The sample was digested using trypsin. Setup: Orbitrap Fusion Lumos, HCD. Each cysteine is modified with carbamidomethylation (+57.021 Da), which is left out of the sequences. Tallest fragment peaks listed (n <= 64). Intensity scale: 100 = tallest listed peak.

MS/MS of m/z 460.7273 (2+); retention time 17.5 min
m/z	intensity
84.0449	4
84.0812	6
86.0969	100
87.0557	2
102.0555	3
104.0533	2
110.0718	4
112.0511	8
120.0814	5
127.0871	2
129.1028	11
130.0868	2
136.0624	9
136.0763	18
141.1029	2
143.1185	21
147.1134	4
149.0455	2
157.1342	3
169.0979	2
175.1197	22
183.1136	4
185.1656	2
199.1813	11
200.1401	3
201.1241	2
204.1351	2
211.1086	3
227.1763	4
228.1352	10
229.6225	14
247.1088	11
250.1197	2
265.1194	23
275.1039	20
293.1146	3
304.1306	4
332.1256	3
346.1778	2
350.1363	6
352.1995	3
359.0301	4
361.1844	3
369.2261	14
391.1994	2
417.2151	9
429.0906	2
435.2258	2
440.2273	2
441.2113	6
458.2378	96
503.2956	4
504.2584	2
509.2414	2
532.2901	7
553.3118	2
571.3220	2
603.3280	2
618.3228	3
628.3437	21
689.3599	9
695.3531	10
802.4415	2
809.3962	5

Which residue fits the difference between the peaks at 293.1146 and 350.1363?
Delta = 57.0217; match: glycine (G) (residue mass 57.0215).

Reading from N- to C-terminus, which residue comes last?
R = arginine.

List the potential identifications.
1. EYGIPADR (very strong)

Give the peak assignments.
{"86.0969": "L/I immonium", "458.2378": "y4", "265.1194": "a2", "175.1197": "y1", "628.3437": "y6", "275.1039": "b2-H2O", "136.0763": "Y immonium", "229.6225": "y4++", "350.1363": "b3", "441.2113": "y4-NH3", "84.0449": "E-H2O immonium", "332.1256": "b3-H2O", "102.0555": "a1", "361.1844": "y3", "293.1146": "b2", "440.2273": "y4-H2O", "141.1029": "int(PA-CO)", "553.3118": "y5-H2O", "571.3220": "y5", "169.0979": "int(PA)"}

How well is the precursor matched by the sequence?
Computed m/z 460.7272, giving +0.1 ppm error.

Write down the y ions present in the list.
y1, y3, y4, y5 and y6.